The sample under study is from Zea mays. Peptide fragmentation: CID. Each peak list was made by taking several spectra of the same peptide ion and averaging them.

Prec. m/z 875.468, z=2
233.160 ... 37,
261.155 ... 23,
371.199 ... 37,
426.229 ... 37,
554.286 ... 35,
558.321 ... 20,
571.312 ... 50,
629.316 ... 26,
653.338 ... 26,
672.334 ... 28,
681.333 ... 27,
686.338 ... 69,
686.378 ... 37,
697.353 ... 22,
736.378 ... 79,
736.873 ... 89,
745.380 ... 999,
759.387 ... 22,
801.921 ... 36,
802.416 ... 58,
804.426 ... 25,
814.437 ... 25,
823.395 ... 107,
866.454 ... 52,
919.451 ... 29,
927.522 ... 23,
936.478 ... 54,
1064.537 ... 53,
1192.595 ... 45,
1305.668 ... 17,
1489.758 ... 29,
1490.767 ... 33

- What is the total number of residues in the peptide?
  Length: 15 residues.

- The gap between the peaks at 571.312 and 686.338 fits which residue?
  Gap of 115.026 observed, consistent with residue mass 115.027 for aspartate (D).

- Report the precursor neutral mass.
  Result 1748.921 Da; calc: (m/z − 1.00728) × 2.

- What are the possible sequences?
  1. FIPSLQQLHDSLHSK - 0.99

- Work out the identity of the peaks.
  233.160,a2
261.155,b2
371.199,y3
426.229,int(PSLQ)
554.286,y5-NH3
558.321,b5
571.312,y5
653.338,y11²⁺
686.338,y6
686.378,b6
736.378,y13-H2O²⁺
736.873,y13-NH3²⁺
745.380,y13²⁺
801.921,y14²⁺
802.416,y14²⁺ 13C
814.437,b7
823.395,y7
866.454,precursor-H2O²⁺
919.451,y8-NH3
927.522,b8
936.478,y8
1064.537,y9
1192.595,y10
1305.668,y11
1489.758,y13
1490.767,y13 13C

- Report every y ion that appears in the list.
  y3, y5, y6, y7, y8, y9, y10, y11, y13 and y14.

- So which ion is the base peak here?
  m/z 745.380, ion y13²⁺, the last 13 residues (PSLQQLHDSLHSK), charge 2+.

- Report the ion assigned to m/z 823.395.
  Ion: y7. m/z: 823.395. Corresponds to the last 7 residues (HDSLHSK), charge 1+.